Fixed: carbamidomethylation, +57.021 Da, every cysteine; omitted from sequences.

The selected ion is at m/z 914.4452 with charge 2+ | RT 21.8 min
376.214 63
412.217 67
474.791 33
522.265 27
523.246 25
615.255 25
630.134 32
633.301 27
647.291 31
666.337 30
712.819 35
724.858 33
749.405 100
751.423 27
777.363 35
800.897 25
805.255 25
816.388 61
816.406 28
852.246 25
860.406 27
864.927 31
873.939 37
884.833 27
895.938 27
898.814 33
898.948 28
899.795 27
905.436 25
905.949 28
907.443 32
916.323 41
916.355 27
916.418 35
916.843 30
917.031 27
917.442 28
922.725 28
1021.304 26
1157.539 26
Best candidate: PVTNQIECHPYLTQK
Posterior probability: 30%
Neutral mass: 1826.876 Da
Ion assignments: 376.214 y(3) +TQK; 749.405 y(6) +PYL; 816.388 y(13)(2+); 412.217 b(4); 777.363 b(13)(2+); 1157.539 y(9)-H2O; 522.265 b(5)-H2O; 523.246 b(5)-NH3; 905.436 precursor-H2O(2+); 905.949 precursor-NH3(2+)

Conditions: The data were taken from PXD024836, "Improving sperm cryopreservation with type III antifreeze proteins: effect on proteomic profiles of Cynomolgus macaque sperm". The study asks how antifreeze protein III (AFP III) protects cynomolgus macaque sperm during cryopreservation. Sperm proteomes of three groups were compared: fresh sperm, sperm frozen-thawed without AFP III, and sperm frozen-thawed with 0.1 µg/ml AFP III. Conditions of this sample: organism: Macaca fascicularis; material: sperm. Enzyme used for proteolysis: trypsin. The experiment used timsTOF Pro as its mass spectrometer.